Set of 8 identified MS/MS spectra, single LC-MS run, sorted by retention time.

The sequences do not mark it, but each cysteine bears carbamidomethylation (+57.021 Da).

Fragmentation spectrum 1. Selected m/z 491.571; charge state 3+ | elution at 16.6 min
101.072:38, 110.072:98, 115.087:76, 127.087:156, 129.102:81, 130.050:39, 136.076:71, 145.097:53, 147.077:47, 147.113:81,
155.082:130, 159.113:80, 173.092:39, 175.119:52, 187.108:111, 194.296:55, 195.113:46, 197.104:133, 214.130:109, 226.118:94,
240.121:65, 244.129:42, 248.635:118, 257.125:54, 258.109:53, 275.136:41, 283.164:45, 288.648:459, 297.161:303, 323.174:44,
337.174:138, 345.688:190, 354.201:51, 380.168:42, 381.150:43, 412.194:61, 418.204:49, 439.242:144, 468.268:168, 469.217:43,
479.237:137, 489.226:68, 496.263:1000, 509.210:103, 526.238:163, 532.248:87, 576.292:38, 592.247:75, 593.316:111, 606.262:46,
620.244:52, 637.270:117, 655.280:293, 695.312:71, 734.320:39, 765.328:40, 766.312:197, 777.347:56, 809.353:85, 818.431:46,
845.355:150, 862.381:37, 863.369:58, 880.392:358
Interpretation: GRPQGPPQQ[+0.9840]GGHQQ [0.99]
Measured neutral mass: 1471.691 Da
Order not shown by the fragments: G1-R2, P3-Q4
Annotation: 147.08 y1+; 275.14 y2+; 412.19 y3+; 469.22 y4+; 526.24 y5+; 655.28 y6+; 880.39 y8+; 489.23 y9++; 214.13 b2+; 439.24 b4+; 496.26 b5+; 248.64 b5++; 593.32 b6+; 297.16 b6++; 345.69 b7++; 818.43 b8+; 130.05 y1-NH3+; 257.13 y2-H2O+; 258.11 y2-NH3+; 509.21 y5-NH3+; 766.31 y7-NH3+; 863.37 y8-NH3+; 197.10 b2-NH3+; 479.24 b5-NH3+; 240.12 b5-NH3++; 576.29 b6-NH3+; 288.65 b6-NH3++; 337.17 b7-NH3++; 468.27 a5+; 127.09 int GP-CO; 155.08 int GP; 195.11 int PP; 226.12 int PQ; 323.17 int PPQ; 380.17 int GGHQ; 381.15 int Q[+0.9840]GGH; 606.26 int PQQ[+0.9840]GGH; 101.07 Q immonium; 110.07 H immonium

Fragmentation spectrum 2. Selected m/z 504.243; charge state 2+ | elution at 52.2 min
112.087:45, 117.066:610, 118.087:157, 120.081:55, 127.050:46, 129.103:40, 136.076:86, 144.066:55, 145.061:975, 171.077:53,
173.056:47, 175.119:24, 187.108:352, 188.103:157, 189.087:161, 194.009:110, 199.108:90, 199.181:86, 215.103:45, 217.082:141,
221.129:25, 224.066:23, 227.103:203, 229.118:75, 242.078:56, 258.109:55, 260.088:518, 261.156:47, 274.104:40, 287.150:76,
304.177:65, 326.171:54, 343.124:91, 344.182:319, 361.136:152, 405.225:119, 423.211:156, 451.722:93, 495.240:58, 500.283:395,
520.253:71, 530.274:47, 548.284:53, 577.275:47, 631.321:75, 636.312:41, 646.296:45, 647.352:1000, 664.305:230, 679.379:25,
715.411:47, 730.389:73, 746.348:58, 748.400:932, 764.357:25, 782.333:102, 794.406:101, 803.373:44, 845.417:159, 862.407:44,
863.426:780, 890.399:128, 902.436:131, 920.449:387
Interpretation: SGN[+0.9840]TFRPEV [0.99]
Measured neutral mass: 1006.471 Da
Order not shown by the fragments: P7-E8
Annotation: 118.09 y1+; 344.18 y3+; 500.28 y4+; 647.35 y5+; 748.40 y6+; 863.43 y7+; 920.45 y8+; 145.06 b2+; 260.09 b3+; 361.14 b4+; 664.31 b6+; 890.40 b8+; 229.12 y2-H2O+; 326.17 y3-H2O+; 730.39 y6-H2O+; 845.42 y7-H2O+; 423.21 y7-H2O++; 902.44 y8-H2O+; 451.72 y8-H2O++; 127.05 b2-H2O+; 242.08 b3-H2O+; 343.12 b4-H2O+; 646.30 b6-H2O+; 117.07 a2+; 636.31 a6+; 862.41 a8+; 495.24 prec-H2O++; 173.06 int GN[+0.9840]; 189.09 int N[+0.9840]T-CO; 199.11 int PE-CO; 217.08 int N[+0.9840]T; 227.10 int PE; 274.10 int GN[+0.9840]T; 304.18 int FR; 405.23 int TFR; 520.25 int N[+0.9840]TFR; 530.27 int FRPE; 112.09 R-NH3 immonium; 120.08 F immonium

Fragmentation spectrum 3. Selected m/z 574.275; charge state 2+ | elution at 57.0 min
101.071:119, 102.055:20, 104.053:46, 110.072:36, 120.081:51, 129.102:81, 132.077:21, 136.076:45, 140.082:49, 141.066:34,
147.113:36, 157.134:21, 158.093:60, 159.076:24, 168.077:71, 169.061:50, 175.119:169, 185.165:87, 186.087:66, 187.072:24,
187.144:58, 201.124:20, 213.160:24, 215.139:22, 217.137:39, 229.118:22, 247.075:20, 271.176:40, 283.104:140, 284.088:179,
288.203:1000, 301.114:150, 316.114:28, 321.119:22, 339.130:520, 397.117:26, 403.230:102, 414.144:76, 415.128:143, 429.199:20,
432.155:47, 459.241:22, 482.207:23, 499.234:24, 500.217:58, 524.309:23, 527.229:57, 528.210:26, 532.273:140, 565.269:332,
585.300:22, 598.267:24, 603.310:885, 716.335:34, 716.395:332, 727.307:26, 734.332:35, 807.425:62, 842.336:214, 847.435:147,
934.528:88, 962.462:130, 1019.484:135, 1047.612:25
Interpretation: QGDMIAEDIR [0.99]
Measured neutral mass: 1146.535 Da
Order not shown by the fragments: none
Annotation: 175.12 y1+; 288.20 y2+; 403.23 y3+; 532.27 y4+; 603.31 y5+; 716.40 y6+; 847.44 y7+; 962.46 y8+; 1019.48 y9+; 186.09 b2+; 301.11 b3+; 432.16 b4+; 271.18 y2-NH3+; 585.30 y5-H2O+; 168.08 b2-H2O+; 169.06 b2-NH3+; 283.10 b3-H2O+; 284.09 b3-NH3+; 414.14 b4-H2O+; 415.13 b4-NH3+; 527.23 b5-H2O+; 528.21 b5-NH3+; 598.27 b6-H2O+; 727.31 b7-H2O+; 842.34 b8-H2O+; 101.07 a1+; 158.09 a2+; 565.27 prec-H2O++; 201.12 int DI-CO; 229.12 int DI; 247.08 int DM; 316.11 int AED; 429.20 int IAED; 102.06 E immonium; 104.05 M immonium

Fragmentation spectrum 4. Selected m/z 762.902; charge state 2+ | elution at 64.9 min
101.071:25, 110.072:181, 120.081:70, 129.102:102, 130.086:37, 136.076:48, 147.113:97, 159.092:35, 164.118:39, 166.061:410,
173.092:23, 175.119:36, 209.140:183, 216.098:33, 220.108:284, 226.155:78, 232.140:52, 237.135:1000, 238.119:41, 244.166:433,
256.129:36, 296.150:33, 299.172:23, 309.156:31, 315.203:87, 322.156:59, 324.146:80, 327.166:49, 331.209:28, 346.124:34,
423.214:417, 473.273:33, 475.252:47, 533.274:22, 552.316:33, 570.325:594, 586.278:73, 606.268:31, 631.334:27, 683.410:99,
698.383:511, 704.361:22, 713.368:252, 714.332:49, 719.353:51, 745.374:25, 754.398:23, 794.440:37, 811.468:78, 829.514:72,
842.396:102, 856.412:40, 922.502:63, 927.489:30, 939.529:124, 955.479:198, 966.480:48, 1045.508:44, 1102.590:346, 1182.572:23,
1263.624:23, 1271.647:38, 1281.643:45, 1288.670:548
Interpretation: VHWYQQLPGTAPK [0.99]
Measured neutral mass: 1523.789 Da
Order not shown by the fragments: G9-T10
Annotation: 147.11 y1+; 244.17 y2+; 315.20 y3+; 473.27 y5+; 570.33 y6+; 683.41 y7+; 811.47 y8+; 939.53 y9+; 1102.59 y10+; 1288.67 y11+; 713.37 y12++; 237.14 b2+; 423.21 b3+; 586.28 b4+; 714.33 b5+; 842.40 b6+; 955.48 b7+; 1281.64 b11+; 129.10 y1-H2O+; 130.09 y1-NH3+; 226.16 y2-H2O+; 552.32 y6-H2O+; 794.44 y8-NH3+; 922.50 y9-NH3+; 1271.65 y11-NH3+; 704.36 y12-H2O++; 1263.62 b11-H2O+; 209.14 a2+; 927.49 a7+; 173.09 int TA; 238.12 int PGT-H2O; 256.13 int PGT; 296.15 int HW-CO; 324.15 int HW; 327.17 int PGTA; 533.27 int YQQL; 606.27 int WYQQ; 101.07 Q immonium; 110.07 H immonium; 136.08 Y immonium; 159.09 W immonium

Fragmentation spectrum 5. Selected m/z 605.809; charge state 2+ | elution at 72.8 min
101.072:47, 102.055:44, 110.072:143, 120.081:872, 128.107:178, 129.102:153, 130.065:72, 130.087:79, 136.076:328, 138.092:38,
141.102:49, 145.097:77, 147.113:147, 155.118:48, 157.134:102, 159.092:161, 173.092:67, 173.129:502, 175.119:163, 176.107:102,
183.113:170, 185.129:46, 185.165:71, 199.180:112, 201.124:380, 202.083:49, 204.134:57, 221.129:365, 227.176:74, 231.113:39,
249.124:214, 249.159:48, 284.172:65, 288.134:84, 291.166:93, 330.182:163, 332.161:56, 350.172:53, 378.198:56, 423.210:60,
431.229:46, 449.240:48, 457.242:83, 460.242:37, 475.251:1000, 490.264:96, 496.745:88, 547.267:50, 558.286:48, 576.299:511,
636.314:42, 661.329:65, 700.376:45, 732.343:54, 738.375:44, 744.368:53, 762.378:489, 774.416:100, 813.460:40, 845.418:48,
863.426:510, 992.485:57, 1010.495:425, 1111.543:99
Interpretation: VTFTWTPSSGK [0.99]
Measured neutral mass: 1209.603 Da
Order not shown by the fragments: none
Annotation: 147.11 y1+; 204.13 y2+; 291.17 y3+; 378.20 y4+; 475.25 y5+; 576.30 y6+; 762.38 y7+; 863.43 y8+; 1010.50 y9+; 1111.54 y10+; 201.12 b2+; 449.24 b4+; 129.10 y1-H2O+; 130.09 y1-NH3+; 457.24 y5-H2O+; 558.29 y6-H2O+; 744.37 y7-H2O+; 845.42 y8-H2O+; 423.21 y8-H2O++; 992.49 y9-H2O+; 496.75 y9-H2O++; 547.27 y10-H2O++; 183.11 b2-H2O+; 330.18 b3-H2O+; 431.23 b4-H2O+; 173.13 a2+; 221.13 int TF-CO; 231.11 int TF-H2O; 249.12 int TF; 288.13 int TW; 332.16 int TFT-H2O; 350.17 int TFT; 120.08 F immonium; 159.09 W immonium

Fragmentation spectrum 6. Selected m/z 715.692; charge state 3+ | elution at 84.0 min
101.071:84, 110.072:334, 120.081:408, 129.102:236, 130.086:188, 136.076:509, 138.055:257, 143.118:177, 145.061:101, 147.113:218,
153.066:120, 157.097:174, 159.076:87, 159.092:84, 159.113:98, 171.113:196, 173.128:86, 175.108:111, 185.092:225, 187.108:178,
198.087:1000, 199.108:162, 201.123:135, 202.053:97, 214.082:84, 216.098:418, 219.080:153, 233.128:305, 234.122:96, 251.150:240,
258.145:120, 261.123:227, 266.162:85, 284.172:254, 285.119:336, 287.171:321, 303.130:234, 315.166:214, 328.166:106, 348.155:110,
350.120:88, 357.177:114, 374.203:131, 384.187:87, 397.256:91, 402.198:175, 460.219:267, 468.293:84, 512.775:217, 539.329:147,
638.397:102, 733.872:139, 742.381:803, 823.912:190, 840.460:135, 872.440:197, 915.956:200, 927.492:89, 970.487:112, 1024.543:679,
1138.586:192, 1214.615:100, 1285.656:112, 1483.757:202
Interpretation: GSAVSPYPTFNPSSDVAALHK [0.99]
Measured neutral mass: 2144.054 Da
Order not shown by the fragments: G1-S2, P8-T9, S14-D15
Annotation: 147.11 y1+; 284.17 y2+; 397.26 y3+; 468.29 y4+; 539.33 y5+; 638.40 y6+; 840.46 y8+; 927.49 y9+; 1024.54 y10+; 512.78 y10++; 1138.59 y11+; 1285.66 y12+; 1483.76 y14+; 742.38 y14++; 823.91 y15++; 872.44 y16++; 915.96 y17++; 145.06 b2+; 216.10 b3+; 315.17 b4+; 402.20 b5+; 129.10 y1-H2O+; 130.09 y1-NH3+; 266.16 y2-H2O+; 733.87 y14-NH3++; 198.09 b3-H2O+; 384.19 b5-H2O+; 287.17 a4+; 374.20 a5+; 143.12 int AV-CO; 157.10 int SP-CO; 159.08 int SA; 159.11 int VS-CO; 171.11 int AV; 185.09 int SP; 187.11 int VS; 199.11 int PT; 233.13 int PY-CO; 251.15 int LH; 258.15 int SAV; 261.12 int PY; 348.16 int SPY; 357.18 int DVAA; 460.22 int PTFN; 110.07 H immonium; 120.08 F immonium; 136.08 Y immonium

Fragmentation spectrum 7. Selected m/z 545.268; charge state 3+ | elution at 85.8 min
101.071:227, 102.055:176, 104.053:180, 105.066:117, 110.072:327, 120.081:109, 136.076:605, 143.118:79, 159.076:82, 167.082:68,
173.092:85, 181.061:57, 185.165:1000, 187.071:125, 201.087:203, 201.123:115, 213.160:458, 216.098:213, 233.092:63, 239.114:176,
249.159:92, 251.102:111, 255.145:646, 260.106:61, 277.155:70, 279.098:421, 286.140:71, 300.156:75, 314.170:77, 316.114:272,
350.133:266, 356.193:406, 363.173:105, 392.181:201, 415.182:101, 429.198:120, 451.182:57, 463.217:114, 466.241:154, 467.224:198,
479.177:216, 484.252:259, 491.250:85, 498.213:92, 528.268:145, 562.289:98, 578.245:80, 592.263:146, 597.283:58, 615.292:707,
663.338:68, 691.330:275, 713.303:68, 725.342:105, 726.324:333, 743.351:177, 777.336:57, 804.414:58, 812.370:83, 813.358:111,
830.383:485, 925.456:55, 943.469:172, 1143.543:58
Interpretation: VLYDAELSQMQTHV [0.99]
Measured neutral mass: 1632.782 Da
Order not shown by the fragments: V1-L2, Y3-D4, H13-V14
Annotation: 255.15 y2+; 356.19 y3+; 484.25 y4+; 615.29 y5+; 743.35 y6+; 830.38 y7+; 943.47 y8+; 1143.54 y10+; 213.16 b2+; 491.25 b4+; 562.29 b5+; 691.33 b6+; 804.41 b7+; 466.24 y4-H2O+; 467.22 y4-NH3+; 597.28 y5-H2O+; 725.34 y6-H2O+; 726.32 y6-NH3+; 363.17 y6-H2O++; 812.37 y7-H2O+; 813.36 y7-NH3+; 925.46 y8-H2O+; 185.17 a2+; 663.34 a6+; 159.08 int DA-CO; 173.09 int AE-CO; 187.07 int DA; 201.09 int AE; 201.12 int LS; 216.10 int SQ; 239.11 int TH; 249.16 int LY-CO; 251.10 int YD-CO; 260.11 int QM; 277.16 int LY; 279.10 int YD; 314.17 int AEL; 316.11 int DAE; 350.13 int YDA; 392.18 int LYD; 429.20 int DAEL; 463.22 int LYDA; 479.18 int YDAE; 498.21 int MQTH; 101.07 Q immonium; 102.06 E immonium; 104.05 M immonium; 110.07 H immonium; 136.08 Y immonium

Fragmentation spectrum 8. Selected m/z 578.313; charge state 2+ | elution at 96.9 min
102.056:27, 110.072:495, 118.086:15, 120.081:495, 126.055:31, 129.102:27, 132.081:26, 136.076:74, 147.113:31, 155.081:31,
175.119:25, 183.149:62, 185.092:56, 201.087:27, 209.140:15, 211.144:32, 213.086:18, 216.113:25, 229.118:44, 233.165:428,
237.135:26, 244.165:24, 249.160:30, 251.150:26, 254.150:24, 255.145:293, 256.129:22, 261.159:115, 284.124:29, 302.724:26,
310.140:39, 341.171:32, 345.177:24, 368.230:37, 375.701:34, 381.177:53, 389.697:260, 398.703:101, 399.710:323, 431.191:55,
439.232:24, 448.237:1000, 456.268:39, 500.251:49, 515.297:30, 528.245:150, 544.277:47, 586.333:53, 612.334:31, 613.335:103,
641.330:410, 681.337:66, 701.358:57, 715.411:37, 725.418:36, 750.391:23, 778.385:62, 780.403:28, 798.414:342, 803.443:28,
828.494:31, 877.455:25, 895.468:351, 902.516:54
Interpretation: FLPPDAFIHV [0.99]
Measured neutral mass: 1154.611 Da
Order not shown by the fragments: F1-L2
Annotation: 118.09 y1+; 255.15 y2+; 368.23 y3+; 515.30 y4+; 586.33 y5+; 701.36 y6+; 798.41 y7+; 399.71 y7++; 895.47 y8+; 448.24 y8++; 261.16 b2+; 641.33 b6+; 237.14 y2-H2O+; 780.40 y7-H2O+; 877.46 y8-H2O+; 439.23 y8-H2O++; 233.17 a2+; 613.34 a6+; 183.15 int LP-CO; 185.09 int PD-CO; 211.14 int LP; 213.09 int PD; 251.15 int IH; 284.12 int PDA; 310.14 int PPD; 381.18 int PPDA; 431.19 int PDAF; 528.25 int PPDAF; 544.28 int PDAFI; 681.34 int PDAFIH; 110.07 H immonium; 120.08 F immonium

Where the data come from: Sample source (organism): Homo sapiens. Sample conditions: material: saliva; clinical group: healthy; fraction: 6. Fragmentation = HCD.